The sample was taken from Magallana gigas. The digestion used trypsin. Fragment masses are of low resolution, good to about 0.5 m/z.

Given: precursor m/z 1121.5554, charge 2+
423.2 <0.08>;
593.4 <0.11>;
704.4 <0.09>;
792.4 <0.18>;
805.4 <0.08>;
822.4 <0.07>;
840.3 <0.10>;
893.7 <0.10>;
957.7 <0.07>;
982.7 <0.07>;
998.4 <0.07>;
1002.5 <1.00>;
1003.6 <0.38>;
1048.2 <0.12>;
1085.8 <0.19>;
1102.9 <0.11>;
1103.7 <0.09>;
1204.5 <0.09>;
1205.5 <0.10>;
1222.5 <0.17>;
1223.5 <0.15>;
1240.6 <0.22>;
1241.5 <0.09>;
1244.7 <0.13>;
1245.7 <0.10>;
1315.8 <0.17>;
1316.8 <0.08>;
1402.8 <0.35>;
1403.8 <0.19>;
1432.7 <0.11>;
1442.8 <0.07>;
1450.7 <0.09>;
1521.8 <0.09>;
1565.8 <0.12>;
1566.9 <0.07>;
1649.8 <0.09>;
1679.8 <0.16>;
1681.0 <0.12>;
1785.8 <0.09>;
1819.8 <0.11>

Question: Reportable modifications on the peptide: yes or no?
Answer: Yes, the peptide has carbamidomethylation on C3.

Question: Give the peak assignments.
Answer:
423.2 → y(3) +KFE
593.4 → y(5) +GI
792.4 → y(7) +AQ
1002.5 → y(9) +PL
1244.7 → y(11) +EL
1315.8 → y(12) +A
1402.8 → y(13) +S
1565.8 → y(14) +Y
1679.8 → y(15) +N
840.3 → b(7)
998.4 → b(9) +SA
1240.6 → b(11) +EL
1450.7 → b(13) +PL
1521.8 → b(14) +A
1649.8 → b(15) +Q
1819.8 → b(17) +GI
1048.2 → b(19)++ +KF
704.4 → y(6)-NH3
822.4 → b(7)-H2O
1222.5 → b(11)-H2O
1432.7 → b(13)-H2O
1003.6 → y(9) isotope
1241.5 → b(11) isotope
1245.7 → y(11) isotope
1316.8 → y(12) isotope
1403.8 → y(13) isotope
1566.9 → y(14) isotope
1681.0 → y(15) isotope

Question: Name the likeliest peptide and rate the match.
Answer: STC(cam)TINYSAELPLAQGIKFE
Confidence: confident, 99%
Next best: none close

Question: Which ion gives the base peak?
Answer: The ion y(9) gives the peak at m/z 1002.5; it corresponds to the last 9 residues (PLAQGIKFE), charge 1+.